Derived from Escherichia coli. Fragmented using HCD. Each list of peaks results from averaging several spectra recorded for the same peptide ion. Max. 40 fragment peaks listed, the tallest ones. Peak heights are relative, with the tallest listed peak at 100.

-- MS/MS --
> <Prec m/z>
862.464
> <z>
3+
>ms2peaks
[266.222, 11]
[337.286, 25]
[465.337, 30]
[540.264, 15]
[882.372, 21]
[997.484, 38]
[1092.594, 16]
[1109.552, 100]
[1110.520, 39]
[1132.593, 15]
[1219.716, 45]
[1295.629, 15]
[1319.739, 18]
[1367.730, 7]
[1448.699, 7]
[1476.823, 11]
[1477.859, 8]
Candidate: ITHSTINDNIWASLQNAQIQAL[Label:13C(6)]K
Estimated probability: 60%
Other candidates: nothing close
Labelled peaks:
m/z 266.222: y(2)
m/z 540.264: b(5)
m/z 1109.552: b(10)
m/z 1219.716: y(11)
m/z 1295.629: b(11)
m/z 1476.823: y(13)